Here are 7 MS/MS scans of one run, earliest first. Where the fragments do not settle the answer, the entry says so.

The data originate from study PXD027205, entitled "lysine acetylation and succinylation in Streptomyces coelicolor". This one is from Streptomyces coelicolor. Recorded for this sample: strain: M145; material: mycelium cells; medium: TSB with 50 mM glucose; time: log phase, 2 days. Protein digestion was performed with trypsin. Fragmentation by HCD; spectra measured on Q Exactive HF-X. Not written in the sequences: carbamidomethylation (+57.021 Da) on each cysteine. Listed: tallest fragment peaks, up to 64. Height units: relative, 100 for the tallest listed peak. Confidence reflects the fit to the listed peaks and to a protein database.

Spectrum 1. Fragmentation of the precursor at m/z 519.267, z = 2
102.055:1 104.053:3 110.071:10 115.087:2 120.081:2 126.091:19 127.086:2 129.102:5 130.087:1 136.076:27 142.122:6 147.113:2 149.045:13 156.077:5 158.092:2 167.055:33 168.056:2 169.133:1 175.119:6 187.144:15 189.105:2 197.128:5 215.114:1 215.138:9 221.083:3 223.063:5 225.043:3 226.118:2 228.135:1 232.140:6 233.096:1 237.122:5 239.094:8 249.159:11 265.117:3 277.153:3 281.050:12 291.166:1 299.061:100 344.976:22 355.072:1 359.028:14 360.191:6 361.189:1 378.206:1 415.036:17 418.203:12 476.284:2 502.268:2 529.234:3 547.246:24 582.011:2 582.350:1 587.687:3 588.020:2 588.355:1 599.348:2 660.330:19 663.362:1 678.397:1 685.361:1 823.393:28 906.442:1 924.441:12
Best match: ITYIEGEGR
Probability correct: 0.99
Other contenders: none found
Mods: none
Monoisotopic mass: 1036.5189 Da
Stretches of unproven order: G6-E7
What each peak is:
102.055,imm E
136.076,imm Y
158.092,y1-NH3
175.119,y1
187.144,a2
197.128,b2-H2O
215.114,y2-NH3
215.138,b2
232.140,y2
360.191,b3-H2O
378.206,b3
418.203,y4
529.234,y5-H2O
547.246,y5
660.330,y6
823.393,y7
924.441,y8

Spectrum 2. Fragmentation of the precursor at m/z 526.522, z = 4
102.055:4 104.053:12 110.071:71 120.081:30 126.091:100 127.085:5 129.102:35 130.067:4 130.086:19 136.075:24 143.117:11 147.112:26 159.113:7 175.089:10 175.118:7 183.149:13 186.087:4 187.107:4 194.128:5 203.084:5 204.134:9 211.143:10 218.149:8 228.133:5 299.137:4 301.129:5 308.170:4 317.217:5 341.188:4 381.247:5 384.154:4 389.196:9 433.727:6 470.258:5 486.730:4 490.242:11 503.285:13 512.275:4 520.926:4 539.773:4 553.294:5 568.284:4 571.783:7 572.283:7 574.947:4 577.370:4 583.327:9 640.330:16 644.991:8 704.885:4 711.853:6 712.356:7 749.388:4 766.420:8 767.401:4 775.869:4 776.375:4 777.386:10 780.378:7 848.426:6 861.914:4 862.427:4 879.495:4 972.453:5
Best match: K(ac)PLYHGQFELAHSSTFAK
Probability correct: 0.99
Other contenders: none found
Mods: acetylation on K1
Monoisotopic mass: 2102.0585 Da
Stretches of unproven order: P2-L3, G6-Q7, F8-E9, S14-F16
What each peak is:
102.055,imm E
110.071,imm H
120.081,imm F
126.091,imm K(ac)-NH3
129.102,y1-H2O
130.086,y1-NH3
136.075,imm Y
143.117,a1
147.112,y1
183.149,internal PL-CO
186.087,internal GQ
211.143,internal PL
218.149,y2
301.129,internal YH
341.188,b5^2
381.247,b3
389.196,y7^2
433.727,b7^2
553.294,y5
568.284,internal PLYHG
571.783,b9^2
572.283,b9^2 M+1
574.947,y15^3
640.330,y6
644.991,y17^3
711.853,y13^2
712.356,y13^2 M+1
777.386,y7
780.378,y14^2
848.426,y8
861.914,y15^2

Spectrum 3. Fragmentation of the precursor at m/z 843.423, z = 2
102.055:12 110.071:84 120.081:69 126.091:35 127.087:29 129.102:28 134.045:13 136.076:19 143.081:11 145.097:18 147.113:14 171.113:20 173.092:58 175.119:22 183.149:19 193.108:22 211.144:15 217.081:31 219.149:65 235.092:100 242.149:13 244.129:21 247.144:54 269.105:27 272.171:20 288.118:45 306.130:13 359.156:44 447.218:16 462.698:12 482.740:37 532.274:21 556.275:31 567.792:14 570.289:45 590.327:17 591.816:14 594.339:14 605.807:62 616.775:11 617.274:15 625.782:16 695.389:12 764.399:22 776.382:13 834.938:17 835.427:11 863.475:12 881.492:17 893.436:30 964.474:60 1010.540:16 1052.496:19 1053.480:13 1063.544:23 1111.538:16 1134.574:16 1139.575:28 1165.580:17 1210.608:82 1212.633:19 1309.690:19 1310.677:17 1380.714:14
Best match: VFPIHTSVEEAVAATD
Probability correct: 0.99
Other contenders: none found
Mods: none
Monoisotopic mass: 1684.8308 Da
Stretches of unproven order: V1-F2, P3-H5, S7-V8, V12-A13
What each peak is:
102.055,imm E
110.071,imm H
120.081,imm F
134.045,y1
143.081,internal AA
145.097,internal AT-CO
171.113,internal AV
173.092,internal AT
183.149,internal PI-CO
211.144,internal PI
217.081,y2-H2O
219.149,a2
235.092,y2
242.149,internal AVA
244.129,internal AAT
247.144,b2
288.118,y3-H2O
306.130,y3
359.156,y4-H2O
570.289,b10^2
594.339,b5
605.807,b11^2
695.389,b6
863.475,b8-H2O
881.492,b8
1139.575,b10
1210.608,b11
1380.714,b13

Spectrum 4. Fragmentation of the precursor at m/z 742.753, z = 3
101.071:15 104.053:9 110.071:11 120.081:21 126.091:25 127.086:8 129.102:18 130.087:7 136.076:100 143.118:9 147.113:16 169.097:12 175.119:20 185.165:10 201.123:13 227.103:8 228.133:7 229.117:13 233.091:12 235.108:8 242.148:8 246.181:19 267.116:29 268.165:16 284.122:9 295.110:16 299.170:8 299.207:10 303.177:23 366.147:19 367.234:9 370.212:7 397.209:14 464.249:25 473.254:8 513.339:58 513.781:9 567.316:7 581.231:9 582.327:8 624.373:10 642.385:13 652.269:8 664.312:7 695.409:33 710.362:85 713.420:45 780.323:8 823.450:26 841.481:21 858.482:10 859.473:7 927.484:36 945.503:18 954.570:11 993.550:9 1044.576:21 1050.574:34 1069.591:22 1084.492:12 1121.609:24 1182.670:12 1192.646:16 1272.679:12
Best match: K(ac)KPEGIYSVIDLQAEPAVVK
Probability correct: 0.75
Other contenders: KK(ac)PEGIYSVIDLQAEPAVVK (0.25)
What each peak is (top candidate):
101.071,imm Q
126.091,imm K(ac)-NH3
129.102,y1-H2O
130.087,y1-NH3
136.076,imm Y
143.118,a1
147.113,y1
169.097,internal PA
201.123,internal ID-CO
227.103,internal PE
229.117,internal ID
242.148,internal LQ
246.181,y2
268.165,internal PAV
284.122,internal PEG
299.207,b2
367.234,internal PAVV
397.209,internal PEGI
464.249,b8-H2O^2
473.254,b8^2
513.339,y5
513.781,b9-H2O^2
582.327,b5
624.373,y6-H2O
642.385,y6
695.409,b6
713.420,y7
841.481,y8
858.482,b7
927.484,b8-H2O
945.503,b8
954.570,y9
1044.576,b9
1069.591,y10
1182.670,y11
1272.679,b11

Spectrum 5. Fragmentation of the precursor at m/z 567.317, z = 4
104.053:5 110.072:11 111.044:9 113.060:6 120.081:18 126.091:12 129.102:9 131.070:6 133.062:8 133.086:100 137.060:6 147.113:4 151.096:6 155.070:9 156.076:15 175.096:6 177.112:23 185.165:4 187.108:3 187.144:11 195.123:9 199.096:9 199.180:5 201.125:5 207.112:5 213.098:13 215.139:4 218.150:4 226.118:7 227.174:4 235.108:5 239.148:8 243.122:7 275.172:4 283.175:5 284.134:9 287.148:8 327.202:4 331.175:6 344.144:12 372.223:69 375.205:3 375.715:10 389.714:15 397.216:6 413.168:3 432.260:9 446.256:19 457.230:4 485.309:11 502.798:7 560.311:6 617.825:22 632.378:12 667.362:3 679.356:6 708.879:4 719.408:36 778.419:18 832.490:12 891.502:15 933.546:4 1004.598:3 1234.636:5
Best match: KAHGDK(ac)VILDDVTLSFLPGAK
Probability correct: 0.85
Other contenders: K(ac)AHGDKVILDDVTLSFLPGAK (0.10)
Mods: acetylation on K6
Monoisotopic mass: 2265.2369 Da
Stretches of unproven order: K1-K6
What each peak is (top candidate):
110.072,imm H
120.081,imm F
126.091,imm K(ac)-NH3
129.102,y1-H2O
147.113,y1
187.144,internal TL-CO
199.180,internal IL-CO
201.125,y2-NH3
207.112,internal SF-CO
215.139,internal TL
218.150,y2
226.118,internal PGA
227.174,internal IL
235.108,internal SF
275.172,y3
331.175,b6-H2O^2
344.144,internal LDD
372.223,y4
389.714,b7^2
446.256,b8^2
457.230,internal ILDD
485.309,y5
502.798,b9^2
560.311,b10^2
617.825,b11^2
632.378,y6
667.362,b12^2
679.356,b6
708.879,b13-H2O^2
719.408,y7
778.419,b7
832.490,y8
891.502,b8
933.546,y9
1004.598,b9
1234.636,b11

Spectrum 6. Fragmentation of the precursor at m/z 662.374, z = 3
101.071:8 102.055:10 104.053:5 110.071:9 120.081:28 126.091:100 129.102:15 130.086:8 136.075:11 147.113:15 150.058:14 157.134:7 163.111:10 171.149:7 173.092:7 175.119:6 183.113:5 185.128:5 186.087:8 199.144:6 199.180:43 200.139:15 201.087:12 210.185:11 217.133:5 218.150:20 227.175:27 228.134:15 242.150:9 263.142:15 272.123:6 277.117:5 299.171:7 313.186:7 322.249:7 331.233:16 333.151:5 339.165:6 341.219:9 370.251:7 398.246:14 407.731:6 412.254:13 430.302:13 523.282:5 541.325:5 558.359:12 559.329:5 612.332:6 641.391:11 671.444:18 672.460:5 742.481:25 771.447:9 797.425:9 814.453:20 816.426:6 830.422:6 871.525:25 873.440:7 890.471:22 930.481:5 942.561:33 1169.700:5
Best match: LLANFEQGK(ac)AEALQVIAK
Probability correct: 0.99
Other contenders: none found
Mods: acetylation on K9
Monoisotopic mass: 1984.0993 Da
Stretches of unproven order: A3-N4, E6-Q7
What each peak is:
101.071,imm Q
102.055,imm E
120.081,imm F
126.091,imm K(ac)-NH3
129.102,y1-H2O
130.086,y1-NH3
147.113,y1
199.180,a2
200.139,y2-H2O
218.150,y2
227.175,b2
272.123,internal AEA
299.171,internal LAN
313.186,internal ALQ
331.233,y3
341.219,internal LQV
412.254,b4
430.302,y4
558.359,y5
559.329,b5
671.444,y6
742.481,y7
816.426,b7
871.525,y8
873.440,b8
942.561,y9

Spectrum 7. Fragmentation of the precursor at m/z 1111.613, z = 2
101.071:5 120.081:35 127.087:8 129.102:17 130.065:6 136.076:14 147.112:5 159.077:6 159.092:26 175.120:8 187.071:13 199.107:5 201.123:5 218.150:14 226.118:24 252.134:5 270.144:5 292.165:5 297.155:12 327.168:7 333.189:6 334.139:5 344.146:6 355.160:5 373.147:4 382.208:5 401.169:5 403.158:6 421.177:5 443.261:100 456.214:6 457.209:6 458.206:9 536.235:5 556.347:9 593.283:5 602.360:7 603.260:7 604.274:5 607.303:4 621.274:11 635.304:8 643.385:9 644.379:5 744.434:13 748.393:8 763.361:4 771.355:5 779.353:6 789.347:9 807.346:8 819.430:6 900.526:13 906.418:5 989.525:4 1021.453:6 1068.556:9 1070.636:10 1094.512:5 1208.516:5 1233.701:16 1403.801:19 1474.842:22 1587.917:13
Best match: YKDEVIAGLYK(ac)GLQGLVASR
Probability correct: 0.99
Other contenders: none found
Mods: acetylation on K11
Monoisotopic mass: 2221.2107 Da
Stretches of unproven order: Y1-K2, D3-E4, G8-L9, G12-Q14, G15-V17, A18-S19
What each peak is:
101.071,imm Q
136.076,imm Y
175.120,y1
292.165,b2
333.189,y3
344.146,internal DEV
536.235,b4
602.360,y6
635.304,b5
748.393,b6
819.430,b7
900.526,y9
989.525,b9
1070.636,y10
1233.701,y11
1403.801,y13
1474.842,y14
1587.917,y15